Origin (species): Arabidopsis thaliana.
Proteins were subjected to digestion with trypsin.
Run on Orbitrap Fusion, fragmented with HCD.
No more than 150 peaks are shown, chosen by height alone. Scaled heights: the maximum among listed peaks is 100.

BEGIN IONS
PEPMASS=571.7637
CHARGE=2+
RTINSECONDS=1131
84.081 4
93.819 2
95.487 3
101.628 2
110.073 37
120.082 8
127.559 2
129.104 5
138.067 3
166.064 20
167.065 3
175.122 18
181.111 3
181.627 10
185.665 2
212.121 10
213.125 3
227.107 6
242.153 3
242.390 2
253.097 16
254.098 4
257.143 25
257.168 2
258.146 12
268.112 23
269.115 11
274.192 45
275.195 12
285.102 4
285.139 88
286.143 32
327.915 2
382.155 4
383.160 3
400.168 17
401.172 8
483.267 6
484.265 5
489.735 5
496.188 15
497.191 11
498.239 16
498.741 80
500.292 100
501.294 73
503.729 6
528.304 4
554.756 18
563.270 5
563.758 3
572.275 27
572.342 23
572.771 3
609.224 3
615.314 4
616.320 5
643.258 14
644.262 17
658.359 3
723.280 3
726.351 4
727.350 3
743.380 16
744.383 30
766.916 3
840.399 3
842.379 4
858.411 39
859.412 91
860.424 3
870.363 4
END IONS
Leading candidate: FHDQDPEVR
Probability correct: 99%
PTMs: none
Calculated mass: 1141.5152 Da
Share of listed intensity explained: 49%
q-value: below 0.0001
Precursor neutral mass: 1141.513 Da
Residues the ladder does not order: P6-E7
Assigned peaks:
  110.073 immonium H
  120.082 immonium F
  175.122 y1
  227.107 internal PE
  253.097 internal HD
  254.098 internal HD M+1
  257.143 a2
  257.168 y2-NH3
  274.192 y2
  275.195 y2 M+1
  285.139 b2
  286.143 b2 M+1
  382.155 b3-H2O
  400.168 b3
  401.172 b3 M+1
  483.267 y4-NH3
  496.188 internal HDQD
  498.239 y8 2+
  500.292 y4
  615.314 y5
  643.258 b5
  723.280 b6-NH3
  726.351 y6-NH3
  727.350 y6-NH3 M+1
  743.380 y6
  840.399 y7-H2O
  858.411 y7